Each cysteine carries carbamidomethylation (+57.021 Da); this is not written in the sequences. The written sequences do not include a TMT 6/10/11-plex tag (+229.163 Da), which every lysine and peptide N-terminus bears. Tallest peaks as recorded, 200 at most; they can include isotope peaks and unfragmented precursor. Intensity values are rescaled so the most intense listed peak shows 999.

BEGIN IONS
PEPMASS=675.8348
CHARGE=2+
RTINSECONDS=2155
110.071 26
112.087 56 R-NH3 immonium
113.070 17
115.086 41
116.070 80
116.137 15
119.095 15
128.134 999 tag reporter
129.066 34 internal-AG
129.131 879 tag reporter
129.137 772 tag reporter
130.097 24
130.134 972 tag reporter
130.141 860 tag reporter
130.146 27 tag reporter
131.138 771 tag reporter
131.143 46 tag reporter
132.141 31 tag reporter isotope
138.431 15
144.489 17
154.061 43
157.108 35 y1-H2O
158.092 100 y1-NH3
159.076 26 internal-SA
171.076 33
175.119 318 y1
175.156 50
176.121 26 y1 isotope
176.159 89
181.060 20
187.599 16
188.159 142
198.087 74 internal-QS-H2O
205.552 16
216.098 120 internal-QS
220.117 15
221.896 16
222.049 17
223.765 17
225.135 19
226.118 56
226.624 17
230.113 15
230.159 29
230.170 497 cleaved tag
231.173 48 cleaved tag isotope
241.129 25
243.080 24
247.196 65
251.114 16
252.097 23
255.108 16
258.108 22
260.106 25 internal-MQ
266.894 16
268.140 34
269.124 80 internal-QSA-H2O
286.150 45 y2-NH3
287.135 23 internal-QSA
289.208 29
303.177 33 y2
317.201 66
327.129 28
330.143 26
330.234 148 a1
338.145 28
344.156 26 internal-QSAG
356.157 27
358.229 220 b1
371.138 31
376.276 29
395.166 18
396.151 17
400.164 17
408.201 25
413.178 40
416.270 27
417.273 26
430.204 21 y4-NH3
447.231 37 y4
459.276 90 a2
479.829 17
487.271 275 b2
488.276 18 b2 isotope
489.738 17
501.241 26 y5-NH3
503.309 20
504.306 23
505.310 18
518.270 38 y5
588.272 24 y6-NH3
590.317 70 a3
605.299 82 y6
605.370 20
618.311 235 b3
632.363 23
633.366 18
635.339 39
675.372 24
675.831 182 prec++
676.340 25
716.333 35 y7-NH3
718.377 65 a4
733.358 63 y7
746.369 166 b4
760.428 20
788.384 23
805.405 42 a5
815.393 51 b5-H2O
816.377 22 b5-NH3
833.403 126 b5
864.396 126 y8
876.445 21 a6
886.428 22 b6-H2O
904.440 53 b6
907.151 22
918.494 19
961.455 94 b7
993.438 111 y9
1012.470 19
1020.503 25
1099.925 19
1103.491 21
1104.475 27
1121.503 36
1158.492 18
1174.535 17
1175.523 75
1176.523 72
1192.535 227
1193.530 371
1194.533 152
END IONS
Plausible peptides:
* QEMQSAGSQR [99%]
Modified residues: only the fixed ones
Calculated mass: 1349.6561 Da
Intensity explained: 76%
Bonds covered: 9 of 9
Protein's organism: Homo sapiens
Residues whose order the peaks leave open: none

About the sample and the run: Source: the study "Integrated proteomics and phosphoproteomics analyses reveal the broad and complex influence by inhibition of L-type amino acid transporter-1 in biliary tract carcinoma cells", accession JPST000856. The sample was prepared from Homo sapiens. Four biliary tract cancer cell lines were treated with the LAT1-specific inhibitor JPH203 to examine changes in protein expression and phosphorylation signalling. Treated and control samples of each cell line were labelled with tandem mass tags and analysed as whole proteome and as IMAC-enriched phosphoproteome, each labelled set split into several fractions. The sample: strain: KKU-213; material: biliary tract cancer cells; extract: whole proteome. Enzyme used for proteolysis: trypsin. Which instrument? Q Exactive.